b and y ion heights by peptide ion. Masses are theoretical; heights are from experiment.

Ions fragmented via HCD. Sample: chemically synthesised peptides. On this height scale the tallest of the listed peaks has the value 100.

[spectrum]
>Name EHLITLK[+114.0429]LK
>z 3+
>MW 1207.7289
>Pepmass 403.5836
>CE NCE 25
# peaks
Masse 147.1128, Int. 24 [y1]
Masse 260.1969, Int. 52 [y2]
Masse 267.1088, Int. 32 [b2]
Masse 297.6659, Int. 7 [b5++]
Masse 308.2130, Int. 7 [y4++]
Masse 380.1928, Int. 42 [b3]
Masse 493.2769, Int. 35 [b4]
Masse 502.3347, Int. 100 [y3]
Masse 594.3246, Int. 38 [b5]
Masse 615.4188, Int. 35 [y4]
Masse 707.4086, Int. 8 [b6]
Masse 716.4665, Int. 10 [y5]

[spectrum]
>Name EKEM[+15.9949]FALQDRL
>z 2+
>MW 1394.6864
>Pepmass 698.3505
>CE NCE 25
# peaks
Masse 258.1448, Int. 22 [b2]
Masse 288.2030, Int. 51 [y2]
Masse 387.1874, Int. 46 [b3]
Masse 403.2299, Int. 39 [y3]
Masse 505.2604, Int. 6 [y8++]
Masse 531.2885, Int. 71 [y4]
Masse 534.2228, Int. 20 [b4]
Masse 569.7817, Int. 12 [y9++]
Masse 632.8032, Int. 58 [b10++]
Masse 633.8292, Int. 67 [y10++]
Masse 644.3726, Int. 90 [y5]
Masse 715.4097, Int. 100 [y6]
Masse 752.3284, Int. 13 [b6]
Masse 862.4781, Int. 74 [y7]
Masse 865.4124, Int. 10 [b7]
Masse 993.4710, Int. 4 [b8]
Masse 1009.5135, Int. 61 [y8]
Masse 1108.4979, Int. 12 [b9]
Masse 1138.5562, Int. 91 [y9]

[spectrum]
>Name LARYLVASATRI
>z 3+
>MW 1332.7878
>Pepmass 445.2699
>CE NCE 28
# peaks
Masse 185.1284, Int. 2 [b2]
Masse 230.6475, Int. 3 [y4++]
Masse 252.6501, Int. 2 [b4++]
Masse 274.1635, Int. 11 [y5++]
Masse 309.1921, Int. 17 [b5++]
Masse 309.6821, Int. 8 [y6++]
Masse 341.2296, Int. 7 [b3]
Masse 358.7263, Int. 5 [b6++]
Masse 389.2507, Int. 35 [y3]
Masse 394.2449, Int. 2 [b7++]
Masse 460.2878, Int. 50 [y4]
Masse 504.2929, Int. 14 [b4]
Masse 547.3198, Int. 100 [y5]
Masse 575.3406, Int. 6 [y10++]
Masse 601.8538, Int. 5 [b11++]
Masse 610.8591, Int. 9 [y11++]
Masse 617.3770, Int. 69 [b5]
Masse 618.3569, Int. 99 [y6]
Masse 716.4454, Int. 36 [b6]
Masse 787.4825, Int. 10 [b7]

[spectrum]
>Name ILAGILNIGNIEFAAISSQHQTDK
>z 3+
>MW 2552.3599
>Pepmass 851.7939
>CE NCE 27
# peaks
Masse 147.1128, Int. 3 [y1]
Masse 227.1754, Int. 43 [b2]
Masse 262.1397, Int. 1 [y2]
Masse 298.2125, Int. 11 [b3]
Masse 355.2340, Int. 46 [b4]
Masse 363.1874, Int. 4 [y3]
Masse 465.7174, Int. 2 [y8++]
Masse 468.3181, Int. 32 [b5]
Masse 491.2460, Int. 5 [y4]
Masse 522.2595, Int. 1 [y9++]
Masse 557.7780, Int. 3 [y10++]
Masse 581.4021, Int. 8 [b6]
Masse 593.2966, Int. 1 [y11++]
Masse 628.3049, Int. 7 [y5]
Masse 666.8307, Int. 2 [y12++]
Masse 695.4450, Int. 6 [b7]
Masse 731.3521, Int. 4 [y13++]
Masse 756.3635, Int. 2 [y6]
Masse 787.8941, Int. 2 [y14++]
Masse 808.5291, Int. 6 [b8]
Masse 843.3955, Int. 9 [y7]
Masse 844.9156, Int. 6 [y15++]
Masse 873.4263, Int. 70 [y16++]
Masse 929.9683, Int. 24 [y17++]
Masse 986.9898, Int. 63 [y18++]
Masse 1043.5116, Int. 100 [y9]
Masse 1100.0739, Int. 8 [y20++]
Masse 1114.5487, Int. 14 [y10]
Masse 1128.5846, Int. 26 [y21++]
Masse 1146.6210, Int. 2 [b22++]
Masse 1164.1031, Int. 46 [y22++]
Masse 1185.5858, Int. 10 [y11]
Masse 1220.6451, Int. 3 [y23++]
Masse 1332.6543, Int. 9 [y12]
Masse 1461.6969, Int. 8 [y13]
Masse 1574.7809, Int. 2 [y14]
Masse 1745.8453, Int. 3 [y16]

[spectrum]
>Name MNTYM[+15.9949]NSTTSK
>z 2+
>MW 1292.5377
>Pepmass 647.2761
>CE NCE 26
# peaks
Masse 147.1128, Int. 8 [y1]
Masse 234.1448, Int. 21 [y2]
Masse 246.0907, Int. 87 [b2]
Masse 335.1925, Int. 17 [y3]
Masse 347.1384, Int. 36 [b3]
Masse 392.6789, Int. 2 [y7++]
Masse 436.2402, Int. 11 [y4]
Masse 474.2106, Int. 10 [y8++]
Masse 510.2017, Int. 5 [b4]
Masse 523.2722, Int. 13 [y5]
Masse 524.7344, Int. 25 [y9++]
Masse 581.7559, Int. 29 [y10++]
Masse 637.3151, Int. 35 [y6]
Masse 657.2371, Int. 3 [b5]
Masse 771.2800, Int. 3 [b6]
Masse 784.3505, Int. 68 [y7]
Masse 858.3121, Int. 2 [b7]
Masse 947.4139, Int. 75 [y8]
Masse 1048.4615, Int. 100 [y9]
Masse 1162.5045, Int. 30 [y10]

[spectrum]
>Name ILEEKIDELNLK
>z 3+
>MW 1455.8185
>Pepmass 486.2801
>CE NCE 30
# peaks
Masse 147.1128, Int. 14 [y1]
Masse 227.1754, Int. 21 [b2]
Masse 260.1969, Int. 10 [y2]
Masse 356.2180, Int. 2 [b3]
Masse 374.2398, Int. 10 [y3]
Masse 486.7899, Int. 23 [y8++]
Masse 542.3002, Int. 20 [b9++]
Masse 551.3112, Int. 23 [y9++]
Masse 613.3555, Int. 6 [b5]
Masse 615.8325, Int. 43 [y10++]
Masse 672.3745, Int. 100 [y11++]
Masse 731.3934, Int. 43 [y6]
Masse 844.4775, Int. 38 [y7]
Masse 970.5092, Int. 3 [b8]
Masse 972.5724, Int. 13 [y8]
Masse 1083.5933, Int. 2 [b9]
Masse 1101.6150, Int. 9 [y9]
Masse 1197.6361, Int. 2 [b10]

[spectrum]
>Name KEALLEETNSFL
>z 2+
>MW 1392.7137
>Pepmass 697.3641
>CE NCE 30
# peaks
Masse 132.1019, Int. 38 [y1]
Masse 258.1448, Int. 13 [b2]
Masse 279.1703, Int. 100 [y2]
Masse 329.1819, Int. 15 [b3]
Masse 366.2024, Int. 9 [y3]
Masse 407.2213, Int. 5 [b7++]
Masse 442.2660, Int. 39 [b4]
Masse 457.7451, Int. 6 [b8++]
Masse 480.2453, Int. 3 [y4]
Masse 514.7666, Int. 7 [b9++]
Masse 555.3501, Int. 63 [b5]
Masse 558.2826, Int. 71 [b10++]
Masse 581.2930, Int. 6 [y5]
Masse 684.3926, Int. 41 [b6]
Masse 710.3356, Int. 3 [y6]
Masse 813.4352, Int. 36 [b7]
Masse 839.3781, Int. 3 [y7]
Masse 914.4829, Int. 28 [b8]
Masse 952.4622, Int. 3 [y8]
Masse 1028.5259, Int. 28 [b9]
Masse 1115.5579, Int. 83 [b10]
Masse 1262.6263, Int. 12 [b11]

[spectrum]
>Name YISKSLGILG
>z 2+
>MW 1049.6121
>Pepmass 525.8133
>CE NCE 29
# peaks
Masse 189.1234, Int. 62 [y2]
Masse 277.1547, Int. 20 [b2]
Masse 364.1867, Int. 2 [b3]
Masse 375.2133, Int. 2 [b7++]
Masse 431.7553, Int. 6 [b8++]
Masse 472.3130, Int. 2 [y5]
Masse 488.2973, Int. 2 [b9++]
Masse 492.2816, Int. 2 [b4]
Masse 559.3450, Int. 2 [y6]
Masse 579.3137, Int. 1 [b5]
Masse 687.4399, Int. 3 [y7]
Masse 692.3978, Int. 3 [b6]
Masse 749.4192, Int. 29 [b7]
Masse 774.4720, Int. 65 [y8]
Masse 862.5033, Int. 100 [b8]
Masse 887.5560, Int. 6 [y9]

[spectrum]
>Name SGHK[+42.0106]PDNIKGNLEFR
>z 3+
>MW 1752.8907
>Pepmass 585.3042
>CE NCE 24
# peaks
Masse 282.1197, Int. 16 [b3]
Masse 322.1874, Int. 35 [y2]
Masse 432.2403, Int. 23 [y7++]
Masse 446.2196, Int. 5 [b8++]
Masse 452.2252, Int. 44 [b4]
Masse 488.7823, Int. 6 [y8++]
Masse 510.2671, Int. 6 [b9++]
Masse 545.8038, Int. 27 [y9++]
Masse 651.8437, Int. 100 [y11++]
Masse 652.3413, Int. 40 [b12++]
Masse 664.3049, Int. 5 [b6]
Masse 716.8626, Int. 24 [b13++]
Masse 735.3784, Int. 45 [y6]
Masse 736.8964, Int. 64 [y12++]
Masse 778.3478, Int. 5 [b7]
Masse 863.4734, Int. 18 [y7]
Masse 891.4319, Int. 29 [b8]

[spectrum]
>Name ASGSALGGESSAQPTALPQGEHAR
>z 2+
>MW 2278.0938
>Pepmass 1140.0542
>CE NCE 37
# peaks
Masse 159.0764, Int. 4 [b2]
Masse 175.1190, Int. 9 [y1]
Masse 216.0979, Int. 4 [b3]
Masse 246.1561, Int. 5 [y2]
Masse 303.1299, Int. 8 [b4]
Masse 374.1670, Int. 12 [b5]
Masse 383.2150, Int. 22 [y3]
Masse 487.2511, Int. 5 [b6]
Masse 512.2576, Int. 4 [y4]
Masse 544.2725, Int. 2 [b7]
Masse 569.2791, Int. 9 [y5]
Masse 601.2940, Int. 2 [b8]
Masse 697.3376, Int. 4 [y6]
Masse 730.3366, Int. 5 [b9]
Masse 794.3904, Int. 100 [y7]
Masse 817.3687, Int. 2 [b10]
Masse 907.4744, Int. 21 [y8]
Masse 975.4378, Int. 1 [b12]
Masse 978.5115, Int. 12 [y9]
Masse 1079.5592, Int. 6 [y10]
Masse 1103.4963, Int. 2 [b13]
Masse 1176.6119, Int. 86 [y11]
Masse 1304.6705, Int. 11 [y12]
Masse 1375.7076, Int. 10 [y13]
Masse 1462.7397, Int. 8 [y14]
Masse 1549.7717, Int. 10 [y15]
Masse 1678.8143, Int. 3 [y16]
Masse 1735.8358, Int. 4 [y17]
Masse 1792.8573, Int. 9 [y18]

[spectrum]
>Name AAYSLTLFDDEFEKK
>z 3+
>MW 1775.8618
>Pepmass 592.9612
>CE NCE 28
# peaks
Masse 143.0815, Int. 41 [b2]
Masse 147.1128, Int. 5 [y1]
Masse 275.2078, Int. 11 [y2]
Masse 306.1448, Int. 7 [b3]
Masse 393.1768, Int. 3 [b4]
Masse 398.1978, Int. 2 [y6++]
Masse 404.2504, Int. 3 [y3]
Masse 455.7113, Int. 2 [y7++]
Masse 529.2455, Int. 12 [y8++]
Masse 551.3188, Int. 6 [y4]
Masse 585.7875, Int. 15 [y9++]
Masse 636.3113, Int. 43 [y10++]
Masse 680.3614, Int. 8 [y5]
Masse 692.8534, Int. 45 [y11++]
Masse 736.3694, Int. 87 [y12++]
Masse 795.3883, Int. 13 [y6]
Masse 817.9011, Int. 100 [y13++]
Masse 853.4196, Int. 20 [y14++]
Masse 910.4153, Int. 22 [y7]
Masse 1057.4836, Int. 47 [y8]
Masse 1170.5677, Int. 19 [y9]
Masse 1271.6154, Int. 18 [y10]
Masse 1384.6995, Int. 3 [y11]
Masse 1471.7314, Int. 2 [y12]

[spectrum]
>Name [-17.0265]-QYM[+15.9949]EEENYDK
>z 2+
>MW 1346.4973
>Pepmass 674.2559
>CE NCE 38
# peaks
Masse 147.1128, Int. 100 [y1]
Masse 262.1397, Int. 65 [y2]
Masse 275.1026, Int. 9 [b2]
Masse 422.1380, Int. 58 [b3]
Masse 425.2031, Int. 27 [y3]
Masse 539.2460, Int. 30 [y4]
Masse 668.2886, Int. 21 [y5]
Masse 797.3312, Int. 17 [y6]
Masse 926.3738, Int. 12 [y7]